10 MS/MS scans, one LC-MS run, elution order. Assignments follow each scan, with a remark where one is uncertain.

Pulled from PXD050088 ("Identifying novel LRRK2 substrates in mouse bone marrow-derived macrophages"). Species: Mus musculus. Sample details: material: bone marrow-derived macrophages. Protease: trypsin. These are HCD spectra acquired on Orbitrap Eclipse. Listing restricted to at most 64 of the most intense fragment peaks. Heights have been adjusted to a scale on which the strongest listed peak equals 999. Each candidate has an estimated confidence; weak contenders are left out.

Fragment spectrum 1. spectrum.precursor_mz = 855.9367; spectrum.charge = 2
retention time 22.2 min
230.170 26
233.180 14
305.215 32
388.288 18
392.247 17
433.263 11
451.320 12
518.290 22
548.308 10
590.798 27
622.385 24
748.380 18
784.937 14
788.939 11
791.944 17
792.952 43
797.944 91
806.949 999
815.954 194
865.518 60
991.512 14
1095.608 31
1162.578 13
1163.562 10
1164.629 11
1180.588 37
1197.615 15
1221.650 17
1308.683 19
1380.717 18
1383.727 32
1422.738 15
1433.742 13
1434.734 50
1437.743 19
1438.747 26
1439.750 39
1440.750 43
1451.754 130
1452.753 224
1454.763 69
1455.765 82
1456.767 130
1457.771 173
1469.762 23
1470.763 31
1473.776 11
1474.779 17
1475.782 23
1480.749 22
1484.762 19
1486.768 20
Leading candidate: (tmtpro)-SGS(ph)TESRGNK(tmtpro), probability 98%
Formula: C54[13C]14H118N17[15N]4O27P
Calculated mass: 1709.8595 Da
Explained intensity: 42%
Backbone bonds with an ion: 5 of 9
Organism: Mus musculus
Assignments:
- 451.320: y1
- 622.385: y3
- 865.518: y5
- 433.263: y5^2
- 1095.608: y7
- 548.308: y7^2
- 392.247: b1
- 1164.629: y8-H3PO4
- 1221.650: y9-H3PO4
- 518.290: b3-H3PO4
- 748.380: b5-H3PO4
- 991.512: b7-H3PO4
- 1162.578: b9-H3PO4
- 806.949: prec-H3PO4^2
- 305.215: tag ion

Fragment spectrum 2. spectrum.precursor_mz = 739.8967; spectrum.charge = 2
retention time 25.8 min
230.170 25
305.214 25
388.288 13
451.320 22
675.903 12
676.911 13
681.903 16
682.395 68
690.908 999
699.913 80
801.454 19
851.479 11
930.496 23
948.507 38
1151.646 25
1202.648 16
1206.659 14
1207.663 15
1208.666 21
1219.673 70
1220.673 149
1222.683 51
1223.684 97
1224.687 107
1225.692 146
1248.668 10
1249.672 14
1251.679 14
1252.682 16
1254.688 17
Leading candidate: (tmtpro)-S(ph)RAAEEK(tmtpro), probability 99%
Formula: C47[13C]14H106N13[15N]4O22P
Calculated mass: 1477.7787 Da
Explained intensity: 51%
Backbone bonds with an ion: 2 of 6
Organism: Mus musculus
Assignments:
- 451.320: y1
- 851.479: y5
- 801.454: b5-H3PO4
- 930.496: b6-H3PO4
- 690.908: prec-H3PO4^2
- 305.214: tag ion

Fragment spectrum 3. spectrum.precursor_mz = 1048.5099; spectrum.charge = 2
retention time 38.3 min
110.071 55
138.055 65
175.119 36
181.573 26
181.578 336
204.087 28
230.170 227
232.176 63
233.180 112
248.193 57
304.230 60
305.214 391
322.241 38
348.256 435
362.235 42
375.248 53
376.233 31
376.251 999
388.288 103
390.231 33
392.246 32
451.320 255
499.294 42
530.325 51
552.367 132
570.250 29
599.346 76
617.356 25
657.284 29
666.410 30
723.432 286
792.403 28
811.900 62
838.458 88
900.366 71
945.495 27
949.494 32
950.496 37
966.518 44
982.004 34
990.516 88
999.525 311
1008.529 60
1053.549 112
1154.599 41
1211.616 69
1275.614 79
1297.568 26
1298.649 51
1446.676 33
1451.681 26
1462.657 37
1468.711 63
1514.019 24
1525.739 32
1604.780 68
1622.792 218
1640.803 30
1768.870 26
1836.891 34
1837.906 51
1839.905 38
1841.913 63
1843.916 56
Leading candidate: (tmtpro)-APGST(ph)SGTSQDGNTK(tmtpro), probability 80%; or (tmtpro)-APGS(ph)TSGTSQDGNTK(tmtpro), probability 15%
Too few site-determining ions to place the modification firmly.
Organism: Mus musculus
Assignments (best match):
- 451.320: y1
- 552.367: y2
- 666.410: y3
- 723.432: y4
- 838.458: y5
- 966.518: y6
- 1053.549: y7
- 1154.599: y8
- 1211.616: y9
- 1298.649: y10
- 376.251: b1
- 530.325: b3
- 617.356: b4
- 949.494: y6-NH3
- 1468.711: y12-H3PO4
- 1525.739: y13-H3PO4
- 1622.792: y14-H3PO4
- 811.900: y14-H3PO4^2
- 599.346: b4-H2O
- 945.495: b8-H3PO4
- 1275.614: b11-H3PO4
- 1446.676: b13-H3PO4
- 348.256: a1
- 999.525: prec-H3PO4^2
- 305.214: tag ion
- 950.496: y6-NH3+i

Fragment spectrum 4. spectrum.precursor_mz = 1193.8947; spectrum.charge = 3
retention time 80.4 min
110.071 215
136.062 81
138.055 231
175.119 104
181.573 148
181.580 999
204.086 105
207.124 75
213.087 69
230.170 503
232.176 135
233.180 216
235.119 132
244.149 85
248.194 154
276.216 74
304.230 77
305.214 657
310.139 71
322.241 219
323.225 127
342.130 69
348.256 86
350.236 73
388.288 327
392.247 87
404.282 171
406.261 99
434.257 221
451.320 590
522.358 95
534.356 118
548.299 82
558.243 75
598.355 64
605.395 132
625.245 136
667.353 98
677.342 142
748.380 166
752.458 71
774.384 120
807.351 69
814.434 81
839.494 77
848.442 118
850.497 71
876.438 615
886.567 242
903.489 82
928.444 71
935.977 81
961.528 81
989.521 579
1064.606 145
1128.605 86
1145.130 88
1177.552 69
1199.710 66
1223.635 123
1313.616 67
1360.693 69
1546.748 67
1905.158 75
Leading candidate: (tmtpro)-EAFEEM(ox)EGTSPSS(ph)PPHSVARS(ph)PPGLAK(tmtpro), probability 15%; or (tmtpro)-EAFEEM(ox)EGTS(ph)PSSPPHSVARS(ph)PPGLAK(tmtpro), probability 10%; or (tmtpro)-EAFEEM(ox)EGTSPSS(ph)PPHS(ph)VARSPPGLAK(tmtpro), probability 5%
Too few site-determining ions to place the modification firmly.
Assignments (best match):
- 451.320: y1
- 522.358: y2
- 886.567: y6
- 434.257: b1
- 850.497: y14-H3PO4^2
- 406.261: a1
- 110.071: Imm-H
- 305.214: tag ion

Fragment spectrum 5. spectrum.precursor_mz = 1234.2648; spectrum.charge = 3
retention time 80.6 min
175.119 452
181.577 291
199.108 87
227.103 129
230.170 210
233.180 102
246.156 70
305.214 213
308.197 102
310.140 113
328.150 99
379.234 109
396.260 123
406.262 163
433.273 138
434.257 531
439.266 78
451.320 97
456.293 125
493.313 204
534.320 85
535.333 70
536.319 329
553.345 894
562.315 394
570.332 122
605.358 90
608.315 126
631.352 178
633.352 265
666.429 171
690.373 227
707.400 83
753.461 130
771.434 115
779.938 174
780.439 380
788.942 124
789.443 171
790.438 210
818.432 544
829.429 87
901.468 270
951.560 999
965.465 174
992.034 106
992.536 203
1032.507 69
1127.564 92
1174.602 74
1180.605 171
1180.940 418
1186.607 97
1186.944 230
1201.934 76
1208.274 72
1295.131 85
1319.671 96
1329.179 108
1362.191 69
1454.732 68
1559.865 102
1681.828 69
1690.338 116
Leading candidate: (tmtpro)-EQAGQM(ox)PETAAGEPTPEPPRTSS(ph)PTSLPPLAR, probability 55%; or (tmtpro)-EQAGQM(ox)PETAAGEPT(ph)PEPPRTSSPTSLPPLAR, probability 20%; or (tmtpro)-EQAGQM(ox)PETAAGEPTPEPPRTS(ph)SPTSLPPLAR, probability 5%
Too few site-determining ions to place the modification firmly.
Assignments (best match):
- 175.119: y1
- 246.156: y2
- 456.293: y4
- 553.345: y5
- 666.429: y6
- 753.461: y7
- 951.560: y9
- 434.257: b1
- 562.315: b2
- 633.352: b3
- 690.373: b4
- 818.432: b5
- 965.465: b6
- 439.266: y4-NH3
- 536.319: y5-NH3
- 779.938: y15-H3PO4^2
- 992.034: y19-H3PO4^2
- 1032.507: y19-NH3^2
- 1319.671: y26-H3PO4^2
- 901.468: b6-CH4SO
- 1127.564: b8-CH4SO
- 406.262: a1
- 534.320: a2
- 605.358: a3
- 790.438: a5
- 199.108: internal PT
- 227.103: internal PE
- 308.197: internal LPP
- 310.140: internal PET-H2O
- 328.150: internal PET
- 379.234: internal PPLA
- 305.214: tag ion
- 992.536: y19-H3PO4^2+i

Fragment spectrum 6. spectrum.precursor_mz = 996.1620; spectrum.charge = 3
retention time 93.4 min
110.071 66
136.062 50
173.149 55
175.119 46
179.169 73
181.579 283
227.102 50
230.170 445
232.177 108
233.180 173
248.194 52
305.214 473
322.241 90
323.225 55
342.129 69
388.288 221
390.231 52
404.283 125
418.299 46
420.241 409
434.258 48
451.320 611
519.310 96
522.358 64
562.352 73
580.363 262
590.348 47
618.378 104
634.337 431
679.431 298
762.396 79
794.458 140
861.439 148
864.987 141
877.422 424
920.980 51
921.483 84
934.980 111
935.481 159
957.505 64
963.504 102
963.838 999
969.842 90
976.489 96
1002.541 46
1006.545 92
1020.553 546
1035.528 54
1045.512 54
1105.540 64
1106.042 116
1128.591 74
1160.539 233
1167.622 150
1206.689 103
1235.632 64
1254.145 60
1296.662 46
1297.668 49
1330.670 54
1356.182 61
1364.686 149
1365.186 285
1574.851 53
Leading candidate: (tmtpro)-DVDQDVS(ph)DK(tmtpro)EFPEDVEK(tmtpro), probability 99%
Formula: C108[13C]21H204N23[15N]6O48P
Calculated mass: 2985.4678 Da
Explained intensity: 56%
Backbone bonds with an ion: 14 of 16
Organism: Mus musculus
Assignments:
- 451.320: y1
- 580.363: y2
- 679.431: y3
- 794.458: y4
- 1020.553: y6
- 1167.622: y7
- 1296.662: y8
- 864.987: y9^2
- 420.241: b1
- 519.310: b2
- 634.337: b3
- 762.396: b4
- 877.422: b5
- 976.489: b6
- 562.352: y2-H2O
- 1002.541: y6-H2O
- 1006.545: y12-H3PO4^2
- 1045.512: b7-H3PO4
- 1160.539: b8-H3PO4
- 861.439: b10-H3PO4^2
- 934.980: b11-H3PO4^2
- 1105.540: b14-H3PO4^2
- 963.504: prec-H3PO4^3
- 227.102: internal PE
- 342.129: internal PED
- 305.214: tag ion
- 935.481: b11-H3PO4^2+i
- 1106.042: b14-H3PO4^2+i
- 1297.668: y8+i

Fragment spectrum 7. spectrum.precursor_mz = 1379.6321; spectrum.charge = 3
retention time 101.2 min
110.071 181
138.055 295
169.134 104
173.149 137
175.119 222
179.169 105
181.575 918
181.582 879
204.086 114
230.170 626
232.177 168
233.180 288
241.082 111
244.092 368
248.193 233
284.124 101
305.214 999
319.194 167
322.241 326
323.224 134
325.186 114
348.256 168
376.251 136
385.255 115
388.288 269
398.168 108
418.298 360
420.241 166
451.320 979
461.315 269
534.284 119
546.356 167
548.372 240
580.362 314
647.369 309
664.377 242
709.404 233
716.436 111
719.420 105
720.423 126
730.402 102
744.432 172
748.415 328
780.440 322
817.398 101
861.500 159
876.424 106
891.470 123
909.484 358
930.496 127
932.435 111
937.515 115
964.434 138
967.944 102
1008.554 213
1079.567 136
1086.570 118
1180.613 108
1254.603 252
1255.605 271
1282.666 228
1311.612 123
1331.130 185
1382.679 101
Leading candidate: (tmtpro)-RGPEGEGSM(ox)DGPGPQGDAPSFLSDS(ph)ATQVEAEEK(tmtpro), probability 35%; or (tmtpro)-RGPEGEGSM(ox)DGPGPQGDAPSFLS(ph)DSATQVEAEEK(tmtpro), probability 25%; or (tmtpro)-RGPEGEGSM(ox)DGPGPQGDAPS(ph)FLSDSATQVEAEEK(tmtpro), probability 15%; or (tmtpro)-RGPEGEGSM(ox)DGPGPQGDAPSFLSDSAT(ph)QVEAEEK(tmtpro), probability 10%
Too few site-determining ions to place the modification firmly.
Organism: Mus musculus
Assignments (best match):
- 451.320: y1
- 580.362: y2
- 709.404: y3
- 780.440: y4
- 909.484: y5
- 1008.554: y6
- 461.315: b1
- 744.432: b4
- 930.496: b6
- 891.470: y5-H2O
- 716.436: a4
- 244.092: internal GEG
- 284.124: internal GPE
- 398.168: internal PQGD
- 305.214: tag ion

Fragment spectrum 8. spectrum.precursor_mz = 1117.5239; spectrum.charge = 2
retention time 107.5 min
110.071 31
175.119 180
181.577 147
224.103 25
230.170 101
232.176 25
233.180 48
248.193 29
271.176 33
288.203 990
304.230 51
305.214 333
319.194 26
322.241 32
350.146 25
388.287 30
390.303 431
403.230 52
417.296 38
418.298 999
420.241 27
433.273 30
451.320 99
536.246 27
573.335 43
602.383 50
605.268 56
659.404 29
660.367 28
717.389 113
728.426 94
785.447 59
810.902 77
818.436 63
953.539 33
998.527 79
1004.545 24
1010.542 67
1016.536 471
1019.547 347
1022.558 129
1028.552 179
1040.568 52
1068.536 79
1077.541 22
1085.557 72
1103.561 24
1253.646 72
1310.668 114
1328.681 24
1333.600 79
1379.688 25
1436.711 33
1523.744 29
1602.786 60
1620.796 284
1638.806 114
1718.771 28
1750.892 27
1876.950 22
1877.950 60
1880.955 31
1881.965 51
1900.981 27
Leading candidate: (tmtpro)-LPSGS(ph)GPAS(ph)PTTGSAVDIR, probability 90%; or (tmtpro)-LPSGS(ph)GPASPT(ph)TGSAVDIR, probability 5%
Too few site-determining ions to place the modification firmly.
Formula: C82[13C]7H151N23[15N]2O37P2
Calculated mass: 2233.0353 Da
Explained intensity: 63%
Backbone bonds with an ion: 11 of 18
Organism: Mus musculus
Assignments (best match):
- 175.119: y1
- 288.203: y2
- 403.230: y3
- 573.335: y5
- 660.367: y6
- 717.389: y7
- 818.436: y8
- 1016.536: y10
- 418.298: b1
- 602.383: b3
- 659.404: b4
- 271.176: y2-NH3
- 998.527: y10-H2O
- 1085.557: y11-H3PO4
- 1253.646: y13-H3PO4
- 1310.668: y14-H3PO4
- 1718.771: y18-H3PO4
- 728.426: b5-H3PO4
- 785.447: b6-H3PO4
- 953.539: b8-H3PO4
- 390.303: a1
- 1068.536: prec-H3PO4^2
- 305.214: tag ion

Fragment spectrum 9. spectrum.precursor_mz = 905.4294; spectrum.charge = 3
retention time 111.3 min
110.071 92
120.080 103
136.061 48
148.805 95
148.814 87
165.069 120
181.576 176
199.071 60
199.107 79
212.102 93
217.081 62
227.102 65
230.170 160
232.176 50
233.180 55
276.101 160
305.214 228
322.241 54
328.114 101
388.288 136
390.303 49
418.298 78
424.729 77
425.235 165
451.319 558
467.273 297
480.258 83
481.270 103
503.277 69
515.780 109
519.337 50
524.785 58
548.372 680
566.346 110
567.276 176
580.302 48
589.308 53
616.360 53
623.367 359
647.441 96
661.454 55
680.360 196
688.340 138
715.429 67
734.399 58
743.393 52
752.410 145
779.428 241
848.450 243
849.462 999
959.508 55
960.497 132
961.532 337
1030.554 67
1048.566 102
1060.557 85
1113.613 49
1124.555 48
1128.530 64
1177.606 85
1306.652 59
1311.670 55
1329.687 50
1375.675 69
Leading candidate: (tmtpro)-M(ox)DLVS(ph)LSEESVM(ox)QPEGDK(tmtpro), probability 99%
Formula: C98[13C]14H187N22[15N]4O44PS2
Calculated mass: 2713.2725 Da
Explained intensity: 59%
Backbone bonds with an ion: 9 of 17
Organism: Mus musculus
Assignments:
- 451.319: y1
- 566.346: y2
- 623.367: y3
- 752.410: y4
- 849.462: y5
- 425.235: y5^2
- 1124.555: y7
- 567.276: b2
- 680.360: b3
- 779.428: b4
- 734.399: y4-H2O
- 959.508: y6-H2O
- 960.497: y6-NH3
- 480.258: y6-H2O^2
- 1060.557: y7-CH4SO
- 503.277: b2-CH4SO
- 616.360: b3-CH4SO
- 715.429: b4-CH4SO
- 848.450: b5-H3PO4
- 961.532: b6-H3PO4
- 1048.566: b7-H3PO4
- 1128.530: b7-H2O
- 1177.606: b8-H3PO4
- 1306.652: b9-H3PO4
- 199.071: internal SE-H2O
- 199.107: internal PE-CO
- 217.081: internal SE
- 227.102: internal PE
- 276.101: internal M(ox)Q
- 305.214: tag ion

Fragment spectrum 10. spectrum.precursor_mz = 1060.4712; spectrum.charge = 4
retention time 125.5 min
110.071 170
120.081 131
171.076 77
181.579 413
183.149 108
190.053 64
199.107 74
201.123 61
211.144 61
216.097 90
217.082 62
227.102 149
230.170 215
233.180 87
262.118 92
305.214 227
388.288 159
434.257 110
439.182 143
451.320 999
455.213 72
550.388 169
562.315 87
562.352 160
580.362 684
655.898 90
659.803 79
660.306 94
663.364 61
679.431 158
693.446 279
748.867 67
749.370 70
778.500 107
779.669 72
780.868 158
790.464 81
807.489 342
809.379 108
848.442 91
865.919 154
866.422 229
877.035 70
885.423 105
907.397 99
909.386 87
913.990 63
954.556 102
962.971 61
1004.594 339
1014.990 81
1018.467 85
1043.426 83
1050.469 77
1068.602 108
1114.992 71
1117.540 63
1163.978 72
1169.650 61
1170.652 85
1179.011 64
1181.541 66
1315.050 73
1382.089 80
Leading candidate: (tmtpro)-EQTGQM(ox)ADHLEGLSS(ph)DDEETS(ph)TDITNFNLEK(tmtpro), probability 15%; or (tmtpro)-EQTGQM(ox)ADHLEGLS(ph)S(ph)DDEETSTDITNFNLEK(tmtpro), probability 15%; or (tmtpro)-EQTGQM(ox)ADHLEGLSSDDEET(ph)S(ph)TDITNFNLEK(tmtpro), probability 10%; or (tmtpro)-EQTGQM(ox)ADHLEGLSSDDEETS(ph)T(ph)DITNFNLEK(tmtpro), probability 10%
Too few site-determining ions to place the modification firmly.
Assignments (best match):
- 451.320: y1
- 580.362: y2
- 693.446: y3
- 807.489: y4
- 954.556: y5
- 1068.602: y6
- 1169.650: y7
- 434.257: b1
- 562.315: b2
- 663.364: b3
- 848.442: b5
- 1181.541: b8
- 659.803: b9^2
- 780.868: b11^2
- 809.379: b12^2
- 865.919: b13^2
- 562.352: y2-H2O
- 790.464: y4-NH3
- 1117.540: b8-CH4SO
- 1163.978: b18-NH3^2
- 201.123: internal LS
- 216.097: internal TN
- 217.082: internal TD
- 262.118: internal NF
- 110.071: Imm-H
- 120.081: Imm-F
- 305.214: tag ion
- 660.306: b9^2+i
- 866.422: b13^2+i
- 1170.652: y7+i